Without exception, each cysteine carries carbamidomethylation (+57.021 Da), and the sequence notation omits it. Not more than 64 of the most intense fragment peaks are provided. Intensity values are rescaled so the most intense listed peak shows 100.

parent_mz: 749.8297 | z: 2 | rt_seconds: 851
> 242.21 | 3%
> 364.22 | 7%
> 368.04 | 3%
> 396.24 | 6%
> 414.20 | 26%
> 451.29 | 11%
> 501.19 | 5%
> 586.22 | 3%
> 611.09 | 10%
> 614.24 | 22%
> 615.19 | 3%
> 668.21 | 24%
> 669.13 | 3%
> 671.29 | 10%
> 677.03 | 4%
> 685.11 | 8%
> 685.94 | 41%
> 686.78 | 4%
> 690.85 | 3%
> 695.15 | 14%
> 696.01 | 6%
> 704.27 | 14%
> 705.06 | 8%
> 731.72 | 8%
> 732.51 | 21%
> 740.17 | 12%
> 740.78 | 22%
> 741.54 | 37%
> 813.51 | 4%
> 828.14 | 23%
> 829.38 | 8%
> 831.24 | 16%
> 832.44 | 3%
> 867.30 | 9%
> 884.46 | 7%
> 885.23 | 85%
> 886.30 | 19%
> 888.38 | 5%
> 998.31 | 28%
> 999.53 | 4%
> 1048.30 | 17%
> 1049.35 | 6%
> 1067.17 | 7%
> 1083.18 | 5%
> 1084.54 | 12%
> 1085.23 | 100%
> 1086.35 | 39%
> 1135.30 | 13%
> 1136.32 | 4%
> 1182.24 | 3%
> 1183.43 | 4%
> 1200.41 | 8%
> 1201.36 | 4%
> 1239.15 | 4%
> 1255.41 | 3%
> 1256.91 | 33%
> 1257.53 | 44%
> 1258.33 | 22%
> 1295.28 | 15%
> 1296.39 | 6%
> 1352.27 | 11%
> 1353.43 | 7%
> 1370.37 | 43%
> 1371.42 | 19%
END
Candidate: KLGDSLGCGCSCGK
Conf.: confident, 99%
Calculated monoisotopic mass: 1497.6374 Da
Precursor error: +5.0 ppm
Explained intensity: 78%
Bond coverage: 13 of 13
Neutral mass: 1497.645 Da
Residues whose order the peaks leave open: none
Marked peaks: {"y(3)": 364.22, "y(4)": 451.29, "y(5)": 611.09, "y(6)": 668.21, "y(7)": 828.14, "y(8)": 885.23, "y(9)": 998.31, "y(10)": 1085.23, "y(11)": 1200.41, "y(12)": 1257.53, "y(13)": 1370.37, "y(13) 2+": 685.94, "b(2)": 242.21, "b(4)": 414.20, "b(5)": 501.19, "b(6)": 614.24, "b(7)": 671.29, "b(8)": 831.24, "b(9)": 888.38, "b(10)": 1048.30, "b(11)": 1135.30, "b(12)": 1295.28, "b(13)": 1352.27, "y(8)-H2O": 867.30, "y(10)-H2O": 1067.17, "y(11)-H2O": 1182.24, "b(4)-H2O": 396.24, "a(6)": 586.22, "precursor-H2O 2+": 740.78, "precursor-NH3 2+": 741.54, "b(6) M+1": 615.19, "y(6) M+1": 669.13, "b(8) M+1": 832.44, "y(8) M+1": 886.30, "b(10) M+1": 1049.35, "y(10) M+1": 1086.35, "b(11) M+1": 1136.32, "y(11) M+1": 1201.36, "b(12) M+1": 1296.39, "y(13) M+1": 1371.42}

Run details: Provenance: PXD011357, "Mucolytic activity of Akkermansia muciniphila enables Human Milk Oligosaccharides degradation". The sample comes from Akkermansia muciniphila ATCC BAA-835. Recorded for this sample: strain: Muc T (ATCC BAA-835); material: cells; genotype: wild type; medium: basal medium with 0.5% purified mucin; time: 15 h. The protease used was trypsin. The peptide ions were fragmented by CID; the mass spectrometer was LTQ Orbitrap. Fragment tolerance: 0.5 m/z.